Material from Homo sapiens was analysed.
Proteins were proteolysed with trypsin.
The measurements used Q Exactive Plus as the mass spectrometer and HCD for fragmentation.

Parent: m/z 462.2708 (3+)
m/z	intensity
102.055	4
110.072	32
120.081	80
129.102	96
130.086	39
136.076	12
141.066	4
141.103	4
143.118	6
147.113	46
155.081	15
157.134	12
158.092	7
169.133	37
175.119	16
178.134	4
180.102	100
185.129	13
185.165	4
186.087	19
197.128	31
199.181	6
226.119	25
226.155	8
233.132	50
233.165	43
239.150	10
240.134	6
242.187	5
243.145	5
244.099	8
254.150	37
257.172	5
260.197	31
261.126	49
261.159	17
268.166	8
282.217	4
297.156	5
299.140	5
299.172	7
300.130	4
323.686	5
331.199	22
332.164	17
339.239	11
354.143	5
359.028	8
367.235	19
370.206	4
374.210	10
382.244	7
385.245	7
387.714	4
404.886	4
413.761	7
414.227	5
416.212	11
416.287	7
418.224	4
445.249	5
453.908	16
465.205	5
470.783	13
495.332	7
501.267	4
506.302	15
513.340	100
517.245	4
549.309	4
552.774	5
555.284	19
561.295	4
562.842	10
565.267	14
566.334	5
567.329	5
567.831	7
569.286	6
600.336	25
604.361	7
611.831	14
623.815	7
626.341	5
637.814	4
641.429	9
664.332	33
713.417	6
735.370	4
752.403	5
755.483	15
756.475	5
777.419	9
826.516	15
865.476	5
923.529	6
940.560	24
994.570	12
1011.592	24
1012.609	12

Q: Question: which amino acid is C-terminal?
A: Lysine (K)

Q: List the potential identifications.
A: IM(ox)IANANKPGVLK
Assignment confidence: firm, 99%

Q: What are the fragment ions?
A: 513.340 is y5, 129.102 is y1-H2O, 233.132 is a2, 261.126 is b2, 147.113 is y1, 130.086 is y1-NH3, 254.150 is int PGV, 260.197 is y2, 197.128 is b2-CH4SO, 1011.592 is y10, 940.560 is y9, 367.235 is int PGVL, 332.164 is int M(ox)IA, 755.483 is y7, 506.302 is y10 2+, 826.516 is y8, 470.783 is y9 2+, 994.570 is y10-NH3, 374.210 is b3, 562.842 is y11 2+, 641.429 is y6, 382.244 is int KPGV, 299.172 is int IAN, 413.761 is y8 2+, 416.287 is y4, 923.529 is y9-NH3, 257.172 is y5 2+, 242.187 is y2-H2O, 445.249 is b4, 300.130 is int NAN, 370.206 is int IANA

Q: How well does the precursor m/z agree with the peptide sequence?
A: Calculated m/z: 462.2709; error: -0.2 ppm.

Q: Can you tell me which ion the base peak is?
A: The peak at m/z 513.340 is y5: the last 5 residues (PGVLK), charge 1+.

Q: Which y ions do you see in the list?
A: y1, y2, y4, y5, y6, y7, y8, y9, y10 and y11.